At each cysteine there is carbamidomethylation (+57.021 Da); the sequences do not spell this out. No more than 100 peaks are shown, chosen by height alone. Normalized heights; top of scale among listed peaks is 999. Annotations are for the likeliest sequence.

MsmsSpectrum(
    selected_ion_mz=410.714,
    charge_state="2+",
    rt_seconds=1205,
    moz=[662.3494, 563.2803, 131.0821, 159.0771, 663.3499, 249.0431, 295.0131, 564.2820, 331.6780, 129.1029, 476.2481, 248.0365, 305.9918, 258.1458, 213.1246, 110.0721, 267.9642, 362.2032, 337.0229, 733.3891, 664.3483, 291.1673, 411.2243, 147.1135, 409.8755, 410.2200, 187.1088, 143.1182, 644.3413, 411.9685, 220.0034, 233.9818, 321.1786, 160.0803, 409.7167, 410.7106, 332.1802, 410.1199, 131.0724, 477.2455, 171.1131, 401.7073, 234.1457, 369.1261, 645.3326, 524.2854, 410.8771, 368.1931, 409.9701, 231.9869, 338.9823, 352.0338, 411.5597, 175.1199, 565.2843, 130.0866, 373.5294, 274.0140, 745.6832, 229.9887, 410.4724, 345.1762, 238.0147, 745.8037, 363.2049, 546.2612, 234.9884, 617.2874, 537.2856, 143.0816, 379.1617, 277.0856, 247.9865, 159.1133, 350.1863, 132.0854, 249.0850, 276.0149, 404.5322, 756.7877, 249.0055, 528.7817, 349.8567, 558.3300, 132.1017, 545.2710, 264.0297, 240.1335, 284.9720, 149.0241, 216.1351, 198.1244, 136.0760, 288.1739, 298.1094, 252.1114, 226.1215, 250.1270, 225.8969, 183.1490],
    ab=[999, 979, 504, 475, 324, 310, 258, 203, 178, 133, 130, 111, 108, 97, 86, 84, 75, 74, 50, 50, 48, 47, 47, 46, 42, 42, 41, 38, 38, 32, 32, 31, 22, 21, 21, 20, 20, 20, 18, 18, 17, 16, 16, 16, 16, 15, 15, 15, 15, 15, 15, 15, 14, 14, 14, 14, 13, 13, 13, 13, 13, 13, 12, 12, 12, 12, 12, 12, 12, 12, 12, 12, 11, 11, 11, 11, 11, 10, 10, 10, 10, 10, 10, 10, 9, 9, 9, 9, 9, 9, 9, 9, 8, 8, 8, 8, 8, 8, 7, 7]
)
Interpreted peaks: y1-H2O = 129.10, y1-NH3 = 130.09, a2 = 131.08, a2 isotope = 132.09, internal AV-CO = 143.12, y1 = 147.11, b2 = 159.08, internal VS-CO = 159.11, b2 isotope = 160.08, internal AV = 171.11, internal VS = 187.11, y2-H2O = 216.14, y2 = 234.15, b3-H2O = 240.13, b3 = 258.15, y3 = 291.17, y7++ = 331.68, y7++ isotope = 332.18, b4 = 345.18, y4 = 362.20, y4 isotope = 363.20, p-H2O++ = 401.71, p++ = 410.71, y5 = 476.25, y6-H2O = 545.27, y6 = 563.28, y6 isotope = 564.28, y6 2nd isotope = 565.28, y7-H2O = 644.34, y7 = 662.35, y7 isotope = 663.35, y7 2nd isotope = 664.35, y8 = 733.39
Likeliest peptide: SAVSNAGSK
Certainty: confident, 99%
Formula: C32H57N11O14; Theoretical neutral mass: 819.4086 Da; Explained intensity: 70%; Bond coverage: 8 of 8; Species: Homo sapiens; Observed mass: 819.413 Da

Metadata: Sampled organism(s): Homo sapiens. Fragmentation was done with HCD.